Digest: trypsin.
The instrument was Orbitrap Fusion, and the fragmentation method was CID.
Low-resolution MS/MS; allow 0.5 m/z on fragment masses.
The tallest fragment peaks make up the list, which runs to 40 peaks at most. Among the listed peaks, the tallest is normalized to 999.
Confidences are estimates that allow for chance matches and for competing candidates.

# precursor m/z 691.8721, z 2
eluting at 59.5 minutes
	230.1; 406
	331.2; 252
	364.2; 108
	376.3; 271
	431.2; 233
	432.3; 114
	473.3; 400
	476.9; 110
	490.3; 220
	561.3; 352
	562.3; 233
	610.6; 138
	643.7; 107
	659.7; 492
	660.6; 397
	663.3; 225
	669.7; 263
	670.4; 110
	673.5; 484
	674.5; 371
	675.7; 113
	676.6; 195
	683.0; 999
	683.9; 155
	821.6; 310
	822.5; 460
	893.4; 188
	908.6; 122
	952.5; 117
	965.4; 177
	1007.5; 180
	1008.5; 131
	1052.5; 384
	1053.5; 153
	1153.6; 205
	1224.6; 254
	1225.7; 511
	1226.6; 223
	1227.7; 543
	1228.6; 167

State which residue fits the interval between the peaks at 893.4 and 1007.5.
A difference of 114.1 is observed; it matches asparagine (N), residue mass 114.0.

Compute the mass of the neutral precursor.
Neutral mass: 1381.730 Da; formula: (m/z − 1.00728) × 2.

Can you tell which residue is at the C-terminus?
Lysine, i.e. K.

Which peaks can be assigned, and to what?
376.3 [y1 +K[TMT6plex]], 490.3 [y2 +N], 561.3 [y3 +A], 821.6 [y5 +EM], 908.6 [y6 +S], 965.4 [y7 +G], 1052.5 [y8 +S], 331.2 [b1 +[TMT6plex]-T], 562.3 [b4 +SGS], 822.5 [b6 +EM], 893.4 [b7 +A], 1007.5 [b8 +N], 473.3 [y2-NH3], 663.3 [a5], 683.0 [precursor-H2O(2+)], 1008.5 [b8 iso1], 1053.5 [y8 iso1]

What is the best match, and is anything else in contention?
[TMT6plex]-TSGSEMANK[TMT6plex] [very high, 99%]